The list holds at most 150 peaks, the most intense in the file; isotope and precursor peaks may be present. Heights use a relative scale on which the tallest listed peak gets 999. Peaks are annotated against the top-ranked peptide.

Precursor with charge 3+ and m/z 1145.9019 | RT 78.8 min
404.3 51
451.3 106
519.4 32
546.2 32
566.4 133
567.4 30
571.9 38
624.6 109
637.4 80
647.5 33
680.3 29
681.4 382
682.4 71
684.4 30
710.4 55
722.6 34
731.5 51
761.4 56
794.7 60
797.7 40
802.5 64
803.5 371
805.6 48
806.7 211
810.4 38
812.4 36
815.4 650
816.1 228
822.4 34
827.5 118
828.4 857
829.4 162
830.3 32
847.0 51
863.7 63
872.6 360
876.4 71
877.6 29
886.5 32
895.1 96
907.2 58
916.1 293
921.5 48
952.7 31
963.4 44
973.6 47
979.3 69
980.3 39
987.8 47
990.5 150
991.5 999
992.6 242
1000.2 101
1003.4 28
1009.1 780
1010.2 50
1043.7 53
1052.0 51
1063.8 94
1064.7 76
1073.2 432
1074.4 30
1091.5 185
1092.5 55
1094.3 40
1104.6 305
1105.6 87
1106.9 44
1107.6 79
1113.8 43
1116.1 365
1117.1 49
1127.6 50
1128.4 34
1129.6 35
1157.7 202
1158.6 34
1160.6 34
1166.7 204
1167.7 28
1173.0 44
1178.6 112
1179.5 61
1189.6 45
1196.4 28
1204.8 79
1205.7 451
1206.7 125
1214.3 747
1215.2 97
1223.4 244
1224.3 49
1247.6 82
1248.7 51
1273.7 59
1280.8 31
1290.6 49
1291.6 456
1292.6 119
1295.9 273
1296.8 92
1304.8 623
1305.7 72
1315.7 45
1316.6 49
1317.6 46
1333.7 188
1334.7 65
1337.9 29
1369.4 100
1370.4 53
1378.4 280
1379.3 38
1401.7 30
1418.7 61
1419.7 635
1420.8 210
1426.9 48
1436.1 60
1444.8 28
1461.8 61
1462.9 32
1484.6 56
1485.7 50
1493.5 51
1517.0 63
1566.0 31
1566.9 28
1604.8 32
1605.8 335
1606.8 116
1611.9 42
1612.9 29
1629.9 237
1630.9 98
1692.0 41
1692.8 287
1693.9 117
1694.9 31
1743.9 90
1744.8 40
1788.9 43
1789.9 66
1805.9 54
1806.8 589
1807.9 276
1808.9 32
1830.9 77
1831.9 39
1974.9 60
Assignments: 451.3: y1, 566.4: y2, 681.4: y3, 828.4: y4, 991.5: y5, 1104.6: y6, 1205.7: y7, 1333.7: y8, 1461.8: y9, 1629.9: y11, 815.4: y11²⁺, 1743.9: y12, 872.6: y12²⁺, 1830.9: y13, 916.1: y13²⁺, 1009.1: y14²⁺, 1073.2: y15²⁺, 1129.6: y16²⁺, 1280.8: y19²⁺, 404.3: b1, 519.4: b2, 647.5: b3, 761.4: b4, 876.4: b5, 990.5: b6, 1091.5: b7, 1178.6: b8, 1291.6: b9, 1419.7: b10, 1605.8: b11, 803.5: b11²⁺, 1692.8: b12, 1806.8: b13, 1974.9: b15, 1052.0: b16²⁺, 1116.1: b17²⁺, 1166.7: b18²⁺, 1223.4: b19²⁺, 1304.8: b20²⁺, 1378.4: b21²⁺, 810.4: y4-H2O, 1315.7: y8-H2O, 1316.6: y8-NH3, 1611.9: y11-H2O, 1000.2: y14-H2O²⁺, 1273.7: b9-H2O, 1401.7: b10-H2O, 1788.9: b13-H2O, 895.1: b13-H2O²⁺, 1157.7: b18-H2O²⁺, 1214.3: b19-H2O²⁺, 1295.9: b20-H2O²⁺, 1369.4: b21-H2O²⁺, 567.4: y2 isotope, 682.4: y3 isotope, 829.4: y4 isotope, 877.6: b5 isotope, 992.6: y5 isotope, 1092.5: b7 isotope, 1105.6: y6 isotope, 1179.5: b8 isotope, 1206.7: y7 isotope, 1292.6: b9 isotope, 1317.6: y8-NH3 isotope, 1334.7: y8 isotope, 1420.8: b10 isotope, 1462.9: y9 isotope, 1606.8: b11 isotope, 1630.9: y11 isotope, 1693.9: b12 isotope, 1744.8: y12 isotope, 1807.9: b13 isotope, 1831.9: y13 isotope
Top hit: (+304.21)-VDQNDNTSLQWSNPAQQTLYFDDK(+304.21)
Reliability: 99%
Other contenders: n/a
Modifications: a TMTpro tag on the N-terminus and a TMTpro tag on K24
Formula: C138[13C]14H229N35[15N]4O51
Precursor error: -1.1 ppm
Cleavages seen: 22 of 23
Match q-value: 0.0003
Protein match: Cell adhesion molecule 2 (CADM2, Q8N3J6)
Position in protein: 46-69
Precursor neutral mass: 3434.684 Da
Order not fixed by the main ion series: P14-A15

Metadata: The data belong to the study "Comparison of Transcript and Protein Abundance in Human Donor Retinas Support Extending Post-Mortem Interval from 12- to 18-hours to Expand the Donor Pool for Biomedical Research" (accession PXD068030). The analysed material came from Homo sapiens. The study tested whether extending the post-mortem interval from 12 to 18 hours changes transcript and protein abundance in human donor retinas. Paired eyes from 7 donors were used: the right eye retina was preserved at 12 hours and the left eye at 18 hours. Proteins were measured by TMTpro 16-plex quantitative proteomics, with all samples in one multiplex split into high-pH fractions. Recorded for this sample: material: retina (macular punch inferior to fovea); mixed in multiplex: post-mortem interval 12 h and 18 h, 7 donors; fraction: high pH fraction 26% acetonitrile. The proteins were cleaved with trypsin. Instrument = Orbitrap Eclipse; fragmentation = CID. MS2 resolution: low (0.5 m/z tolerance).